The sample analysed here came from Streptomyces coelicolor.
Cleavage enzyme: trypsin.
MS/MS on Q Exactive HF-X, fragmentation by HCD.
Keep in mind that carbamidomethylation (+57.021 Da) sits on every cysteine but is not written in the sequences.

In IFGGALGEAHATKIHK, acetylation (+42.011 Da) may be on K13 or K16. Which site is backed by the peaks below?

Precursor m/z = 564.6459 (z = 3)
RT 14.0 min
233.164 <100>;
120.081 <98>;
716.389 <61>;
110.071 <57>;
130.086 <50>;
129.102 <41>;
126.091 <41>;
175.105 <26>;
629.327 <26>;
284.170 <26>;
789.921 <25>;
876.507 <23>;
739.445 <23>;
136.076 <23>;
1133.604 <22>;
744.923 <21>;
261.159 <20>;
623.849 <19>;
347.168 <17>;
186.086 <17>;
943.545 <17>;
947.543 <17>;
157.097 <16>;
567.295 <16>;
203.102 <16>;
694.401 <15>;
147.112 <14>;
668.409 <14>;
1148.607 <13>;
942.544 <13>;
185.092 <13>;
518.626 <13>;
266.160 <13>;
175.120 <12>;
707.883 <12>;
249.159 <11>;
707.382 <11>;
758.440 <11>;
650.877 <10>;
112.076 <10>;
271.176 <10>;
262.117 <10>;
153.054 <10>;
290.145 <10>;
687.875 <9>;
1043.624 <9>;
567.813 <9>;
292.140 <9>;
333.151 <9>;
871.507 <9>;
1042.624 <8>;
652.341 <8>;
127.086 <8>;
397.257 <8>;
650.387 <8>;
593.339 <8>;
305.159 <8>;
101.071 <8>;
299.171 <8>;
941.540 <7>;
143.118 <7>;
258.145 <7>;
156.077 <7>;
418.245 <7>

The evidence from y1 at 147.112, y2 at 284.170 and y3 at 397.257 fits K13 and not K16. The modification is assigned to K13: IFGGALGEAHATK[+42.0106]IHK.

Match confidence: secure, 99%
Fragment assignments:
233.164  a2
120.081  imm F
716.389  y14++
110.071  imm H
130.086  y1-NH3
129.102  y1-H2O
126.091  imm K(ac)-NH3
284.170  y2
789.921  y15++
876.507  y7
739.445  y6
1133.604  y10
261.159  b2
623.849  y11++
186.086  int GGA
947.543  y8
147.112  y1
668.409  y5
266.160  y2-H2O
707.883  y14-NH3++
707.382  y14-H2O++
262.117  int FGG
687.875  y13++
397.257  y3
299.171  int GGAL
143.118  imm K(ac)